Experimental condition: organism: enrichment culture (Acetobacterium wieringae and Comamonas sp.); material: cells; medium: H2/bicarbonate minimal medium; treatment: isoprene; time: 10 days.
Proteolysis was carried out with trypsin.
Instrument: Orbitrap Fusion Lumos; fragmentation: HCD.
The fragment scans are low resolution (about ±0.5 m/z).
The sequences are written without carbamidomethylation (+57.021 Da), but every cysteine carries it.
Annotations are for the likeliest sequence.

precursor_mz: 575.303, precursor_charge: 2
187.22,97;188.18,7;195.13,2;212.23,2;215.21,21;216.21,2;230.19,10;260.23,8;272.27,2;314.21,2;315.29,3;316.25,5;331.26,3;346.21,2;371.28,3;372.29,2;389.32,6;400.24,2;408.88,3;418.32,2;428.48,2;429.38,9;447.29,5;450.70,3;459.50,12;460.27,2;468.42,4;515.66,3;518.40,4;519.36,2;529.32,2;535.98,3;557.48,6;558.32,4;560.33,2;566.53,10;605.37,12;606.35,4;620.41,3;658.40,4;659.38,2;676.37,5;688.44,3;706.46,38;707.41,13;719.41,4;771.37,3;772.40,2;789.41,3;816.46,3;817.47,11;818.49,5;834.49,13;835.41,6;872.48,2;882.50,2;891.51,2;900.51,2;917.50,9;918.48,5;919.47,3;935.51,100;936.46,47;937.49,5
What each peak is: a2 at 187.22, b2 at 215.21, y2 at 260.23, b3 at 316.25, y3-H2O at 371.28, y3 at 389.32, y8-H2O++ at 459.50, y4 at 518.40, y4 M+1 at 519.36, parent-H2O++ at 566.53, y5 at 605.37, y5 M+1 at 606.35, y6-H2O at 688.44, y6 at 706.46, y6 M+1 at 707.41, y7-H2O at 816.46, y7-NH3 at 817.47, y7-NH3 M+1 at 818.49, y7 at 834.49, y7 M+1 at 835.41, b8-H2O at 872.48, y8-H2O at 917.50, y8 at 935.51, y8 M+1 at 936.46
Likeliest peptide: TITQTSEELK - 99%
Mods: none
Chemical formula: C48H84N12O20
Calculated mass: 1148.5925 Da
Measured neutral mass: 1148.591 Da